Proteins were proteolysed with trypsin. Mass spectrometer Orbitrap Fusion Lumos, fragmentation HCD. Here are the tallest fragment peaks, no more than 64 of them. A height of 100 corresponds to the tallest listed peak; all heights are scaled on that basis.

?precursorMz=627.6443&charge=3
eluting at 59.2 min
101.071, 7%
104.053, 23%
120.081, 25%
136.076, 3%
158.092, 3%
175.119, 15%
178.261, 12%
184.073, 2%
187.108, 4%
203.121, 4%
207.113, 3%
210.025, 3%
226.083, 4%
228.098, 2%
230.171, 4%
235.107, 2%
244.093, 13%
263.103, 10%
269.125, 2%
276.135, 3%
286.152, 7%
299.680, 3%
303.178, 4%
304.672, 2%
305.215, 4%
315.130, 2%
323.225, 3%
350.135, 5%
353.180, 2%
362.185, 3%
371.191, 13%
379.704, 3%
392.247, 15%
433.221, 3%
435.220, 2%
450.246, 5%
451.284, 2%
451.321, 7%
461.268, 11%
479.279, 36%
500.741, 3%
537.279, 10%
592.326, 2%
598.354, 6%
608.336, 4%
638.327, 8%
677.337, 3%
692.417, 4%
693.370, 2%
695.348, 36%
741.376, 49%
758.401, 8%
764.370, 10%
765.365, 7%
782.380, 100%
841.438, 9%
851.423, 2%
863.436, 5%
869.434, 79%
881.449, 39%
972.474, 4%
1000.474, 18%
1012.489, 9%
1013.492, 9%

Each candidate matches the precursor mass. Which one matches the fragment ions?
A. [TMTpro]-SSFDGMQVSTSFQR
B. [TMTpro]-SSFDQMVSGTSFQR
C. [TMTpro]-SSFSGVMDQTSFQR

Answer: B

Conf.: 0.99
Fragment ions:
imm(Q) 101.071
imm(M) 104.053
imm(F) 120.081
y1-NH3 158.092
y1 175.119
VS internal 187.108
SF-CO internal 207.113
SF internal 235.107
DQ internal 244.093
FD internal 263.103
FQ internal 276.135
y2-NH3 286.152
y2 303.178
whole tag 305.215
SFD internal 350.135
b1 392.247
y3-NH3 433.221
y3 450.246
a2 451.284
b2-H2O 461.268
b2 479.279
y4 537.279
a3 598.354
b3-H2O 608.336
y5 638.327
y6-H2O 677.337
y6 695.348
b4 741.376
y7-H2O 764.370
y7 782.380
a5 841.438
b5-H2O 851.423
y8-H2O 863.436
b5 869.434
y8 881.449
a6 972.474
b6 1000.474
y9 1012.489
y9 13C 1013.492